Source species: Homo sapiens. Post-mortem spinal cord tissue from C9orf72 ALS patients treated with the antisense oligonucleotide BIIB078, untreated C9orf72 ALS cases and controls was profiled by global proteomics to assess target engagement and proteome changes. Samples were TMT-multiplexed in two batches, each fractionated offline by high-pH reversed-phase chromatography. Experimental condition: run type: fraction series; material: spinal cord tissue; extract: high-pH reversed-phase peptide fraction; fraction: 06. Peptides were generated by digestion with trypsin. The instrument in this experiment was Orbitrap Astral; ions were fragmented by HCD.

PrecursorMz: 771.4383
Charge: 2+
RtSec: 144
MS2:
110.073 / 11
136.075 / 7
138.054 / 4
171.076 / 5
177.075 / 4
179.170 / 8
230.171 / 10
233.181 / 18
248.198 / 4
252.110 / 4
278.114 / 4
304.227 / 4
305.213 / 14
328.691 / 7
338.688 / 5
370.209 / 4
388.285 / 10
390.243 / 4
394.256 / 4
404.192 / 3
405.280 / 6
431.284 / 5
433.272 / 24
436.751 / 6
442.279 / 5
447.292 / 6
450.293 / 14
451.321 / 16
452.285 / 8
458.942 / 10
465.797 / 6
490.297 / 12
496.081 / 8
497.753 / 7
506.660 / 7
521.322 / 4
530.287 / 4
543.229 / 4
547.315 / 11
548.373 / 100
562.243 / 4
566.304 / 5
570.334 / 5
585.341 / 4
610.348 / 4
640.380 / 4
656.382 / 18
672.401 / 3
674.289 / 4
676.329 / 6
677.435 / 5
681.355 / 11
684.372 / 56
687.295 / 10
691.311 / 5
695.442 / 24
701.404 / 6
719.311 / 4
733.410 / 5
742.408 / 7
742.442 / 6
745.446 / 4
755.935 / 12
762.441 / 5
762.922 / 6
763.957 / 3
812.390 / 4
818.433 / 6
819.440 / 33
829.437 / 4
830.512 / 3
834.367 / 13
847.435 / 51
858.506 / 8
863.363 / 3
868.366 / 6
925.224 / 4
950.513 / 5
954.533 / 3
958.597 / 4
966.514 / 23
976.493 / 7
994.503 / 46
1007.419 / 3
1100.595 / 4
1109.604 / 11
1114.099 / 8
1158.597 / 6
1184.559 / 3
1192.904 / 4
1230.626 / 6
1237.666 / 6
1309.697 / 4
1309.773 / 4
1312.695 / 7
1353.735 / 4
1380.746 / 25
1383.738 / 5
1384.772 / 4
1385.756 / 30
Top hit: [+304.2071]-QGGHYFPK[+304.2071], confident, 99%
Calculated monoisotopic mass: 1540.8647 Da; Mass error: -1.7 ppm; Bond coverage: 7 of 7; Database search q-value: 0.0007; Organism: Homo sapiens; Residues whose order the peaks leave open: none
Ions assigned: 548.373 y2 | 684.372 b4 | 847.435 b5 | 994.503 b6 | 819.440 a5 | 695.442 y3 | 433.272 b1 | 966.514 a6 | 656.382 a4 | 451.321 y1 | 305.213 tag ion | 490.297 b2 | 110.073 Imm-H | 547.315 b3 | 1109.604 y7 | 858.506 y4 | 136.075 Imm-Y | 976.493 b6-H2O | 497.753 b6++ | 762.922 p-NH3++ | 405.280 a1 | 762.441 p-H2O++ | 252.110 internal-GGH | 829.437 b5-H2O | 530.287 b3-NH3